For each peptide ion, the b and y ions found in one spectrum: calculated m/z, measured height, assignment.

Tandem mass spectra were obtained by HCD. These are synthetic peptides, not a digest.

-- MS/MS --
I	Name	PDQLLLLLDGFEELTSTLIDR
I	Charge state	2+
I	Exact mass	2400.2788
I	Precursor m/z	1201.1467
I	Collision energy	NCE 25
# Peak m/z,abundance,ion
175.119,600,y1
290.146,600,y2
341.146,2900,b3
403.230,1200,y3
454.230,3601,b4
516.314,1200,y4
567.314,5000,b5
617.362,700,y5
680.398,7798,b6
704.394,2100,y6
793.482,7500,b7
805.441,2100,y7
906.566,5000,b8
918.525,1300,y8
1021.593,3201,b9
1047.568,1700,y9
1078.614,500,b10
1176.611,3000,y10
1225.683,600,b11
1323.679,1500,y11
1380.701,7798,y12
1483.768,500,b13
1495.728,10000,y13
1596.852,400,b14
1608.812,10000,y14
1721.896,6802,y15
1834.980,4299,y16
1948.064,1100,y17

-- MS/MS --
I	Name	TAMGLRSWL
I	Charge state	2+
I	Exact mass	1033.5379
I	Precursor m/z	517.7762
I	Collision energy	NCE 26
# Peak m/z,abundance,ion
132.102,1300,y1
173.092,4600,b2
304.133,300,b3
318.181,100,y2
361.154,200,b4
431.734,2600,y7^2
452.229,200,b8^2
467.252,400,y8^2
561.314,900,y4
630.339,300,b6
674.398,900,y5
717.371,300,b7
731.420,7100,y6
862.460,10000,y7
903.451,1200,b8
933.497,800,y8

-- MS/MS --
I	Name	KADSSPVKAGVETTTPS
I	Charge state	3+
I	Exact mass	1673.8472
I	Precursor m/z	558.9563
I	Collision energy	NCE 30
# Peak m/z,abundance,ion
106.050,200,y1
200.139,100,b2
203.103,10000,y2
304.150,500,y3
315.166,200,b3
489.230,600,b5
585.312,400,b12^2
635.836,600,b13^2
685.352,900,b7
686.359,800,b14^2
736.883,1400,b15^2
813.446,200,b8
884.484,100,b9
1040.573,100,b11

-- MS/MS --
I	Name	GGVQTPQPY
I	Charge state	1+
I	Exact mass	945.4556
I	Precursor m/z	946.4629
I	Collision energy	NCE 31
# Peak m/z,abundance,ion
182.081,400,y1
214.119,500,b3
279.134,10000,y2
342.177,400,b4
407.193,400,y3
443.225,1500,b5
504.245,3000,y4
540.278,300,b6
605.293,900,y5
668.336,800,b7

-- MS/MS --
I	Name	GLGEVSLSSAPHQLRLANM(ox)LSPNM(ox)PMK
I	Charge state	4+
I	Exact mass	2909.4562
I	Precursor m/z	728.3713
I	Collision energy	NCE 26
# Peak m/z,abundance,ion
147.113,959,y1
171.113,4109,b2
228.134,2603,b3
357.177,2603,b4
375.206,959,y3
456.245,1233,b5
633.288,274,y11^2
638.323,411,y16^3
670.674,1781,y17^3
694.353,685,y18^3
723.364,1370,y19^3
733.337,1370,y6
752.375,3835,y20^3
767.881,411,y13^2
790.069,2054,y21^3
819.080,10000,y22^3
820.369,1096,y7
824.423,959,y14^2
830.425,548,b9
846.093,274,b24^3
852.103,7534,y23^3
888.452,959,y15^2
895.117,1233,y24^3
914.124,6577,y25^3
933.453,411,y8
956.981,822,y16^2
1005.508,5205,y17^2
1041.026,1506,y18^2
1084.542,1506,y19^2
1128.058,2876,y20^2
1184.600,548,y21^2
1228.116,685,y22^2

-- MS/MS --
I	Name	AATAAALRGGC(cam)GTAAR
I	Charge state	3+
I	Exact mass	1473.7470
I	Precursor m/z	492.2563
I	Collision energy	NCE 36
# Peak m/z,abundance,ion
143.081,1400,b2
175.119,1100,y1
244.129,1000,b3
315.166,300,b4
317.193,300,y3
418.241,100,y4
453.222,400,y9^2
475.262,300,y5
509.764,1400,y10^2
545.283,3999,y11^2
580.801,10000,y12^2
616.320,5200,y13^2
635.293,100,y6
666.844,3999,y14^2
692.314,200,y7
702.362,500,y15^2
749.336,1500,y8
1158.568,100,b13